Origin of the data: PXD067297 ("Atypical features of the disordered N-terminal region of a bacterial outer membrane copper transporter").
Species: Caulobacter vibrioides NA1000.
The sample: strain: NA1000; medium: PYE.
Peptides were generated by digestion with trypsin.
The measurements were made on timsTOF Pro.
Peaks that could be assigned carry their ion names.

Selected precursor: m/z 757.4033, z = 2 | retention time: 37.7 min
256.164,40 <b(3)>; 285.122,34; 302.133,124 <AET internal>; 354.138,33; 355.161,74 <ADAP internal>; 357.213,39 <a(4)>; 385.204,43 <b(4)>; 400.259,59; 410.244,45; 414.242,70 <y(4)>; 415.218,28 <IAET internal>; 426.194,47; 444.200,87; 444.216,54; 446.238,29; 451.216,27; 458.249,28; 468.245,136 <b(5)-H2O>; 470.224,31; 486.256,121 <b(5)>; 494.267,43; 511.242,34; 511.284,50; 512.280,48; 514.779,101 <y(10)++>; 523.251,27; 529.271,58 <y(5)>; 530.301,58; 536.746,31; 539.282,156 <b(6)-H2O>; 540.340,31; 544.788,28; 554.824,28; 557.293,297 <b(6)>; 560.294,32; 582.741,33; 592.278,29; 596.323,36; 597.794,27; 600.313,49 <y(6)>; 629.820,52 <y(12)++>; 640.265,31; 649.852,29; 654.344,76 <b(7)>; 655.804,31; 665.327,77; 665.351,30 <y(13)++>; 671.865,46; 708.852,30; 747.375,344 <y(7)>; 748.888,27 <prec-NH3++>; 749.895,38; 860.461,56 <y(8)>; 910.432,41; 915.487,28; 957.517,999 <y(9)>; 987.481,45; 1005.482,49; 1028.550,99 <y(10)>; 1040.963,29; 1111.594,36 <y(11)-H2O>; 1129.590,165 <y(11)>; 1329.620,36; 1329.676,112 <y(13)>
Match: AIAETAPIFADAPAR [very high, 99%]
Modified residues: none
Chemical formula: C68H108N18O21
Backbone bonds with an ion: 10 of 14
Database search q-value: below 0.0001
Protein: Family 67 glycosyl hydrolase protein (CCNA_00578, A0A0H3C783)
Location: 34-48
Precursor neutral mass: 1512.792 Da